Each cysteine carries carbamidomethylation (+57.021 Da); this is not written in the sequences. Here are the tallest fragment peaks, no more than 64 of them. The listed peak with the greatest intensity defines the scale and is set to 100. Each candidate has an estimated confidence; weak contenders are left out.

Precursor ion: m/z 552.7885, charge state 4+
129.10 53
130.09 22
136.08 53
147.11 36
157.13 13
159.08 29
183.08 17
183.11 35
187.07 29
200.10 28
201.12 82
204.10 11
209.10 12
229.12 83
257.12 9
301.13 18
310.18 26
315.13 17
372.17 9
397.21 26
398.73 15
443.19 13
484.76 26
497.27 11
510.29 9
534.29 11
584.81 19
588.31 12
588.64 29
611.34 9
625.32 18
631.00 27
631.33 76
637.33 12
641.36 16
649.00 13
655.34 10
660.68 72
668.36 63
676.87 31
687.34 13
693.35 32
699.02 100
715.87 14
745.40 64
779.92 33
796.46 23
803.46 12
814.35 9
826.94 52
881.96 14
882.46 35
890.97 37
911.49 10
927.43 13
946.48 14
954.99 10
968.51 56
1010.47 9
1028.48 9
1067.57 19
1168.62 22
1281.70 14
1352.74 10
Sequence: LDAQQYHALTVGDKGTLSYK
Assignment confidence: 0.99
Molecular formula: C98H154N26O32
Mass error: +1.2 ppm
Explained intensity: 77%
Cleavages seen: 19 of 19
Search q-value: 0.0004
Source protein: Uncharacterized protein YhhM (yhhM, P37615)
Location: 89-108
Organism: Escherichia coli
Order taken from the database: none
What each peak is: 147.11 = y_1 | 310.18 = y_2 | 397.21 = y_3 | 510.29 = y_4 | 611.34 = y_5 | 668.36 = y_6 | 796.46 = y_7 | 398.73 = y_7²⁺ | 911.49 = y_8 | 968.51 = y_9 | 484.76 = y_9²⁺ | 1067.57 = y_10 | 534.29 = y_10²⁺ | 1168.62 = y_11 | 584.81 = y_11²⁺ | 1281.70 = y_12 | 641.36 = y_12²⁺ | 1352.74 = y_13 | 676.87 = y_13²⁺ | 745.40 = y_14²⁺ | 497.27 = y_14³⁺ | 826.94 = y_15²⁺ | 890.97 = y_16²⁺ | 954.99 = y_17²⁺ | 660.68 = y_18³⁺ | 699.02 = y_19³⁺ | 229.12 = b_2 | 927.43 = b_8 | 129.10 = y_1-H2O | 130.09 = y_1-NH3 | 881.96 = y_16-H2O²⁺ | 882.46 = y_16-NH3²⁺ | 946.48 = y_17-NH3²⁺ | 201.12 = a_2 | 159.08 = internal GT | 187.07 = internal DA | 200.10 = internal AQ | 209.10 = internal HA | 257.12 = internal QQ | 301.13 = internal YH | 315.13 = internal DAQ | 372.17 = internal YHA | 443.19 = internal DAQQ | 136.08 = Imm-Y

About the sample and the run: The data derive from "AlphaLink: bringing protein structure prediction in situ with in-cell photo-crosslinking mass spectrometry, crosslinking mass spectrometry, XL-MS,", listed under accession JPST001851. The sample was sourced from Escherichia coli. Sample conditions: run type: fraction series; strain: K12; material: cells; treatment: photo-leucine labelling and in-cell UV crosslinking; dose: 0.75 mM photo-leucine; time: 22 h growth; medium: M9 minimal medium with 0.2% glucose; extract: membrane fraction, crosslinked peptides enriched by SCX and SEC; fraction: SCX20_SEC10. Protein cleavage by trypsin. Measurements were performed with Orbitrap Fusion Lumos as the instrument.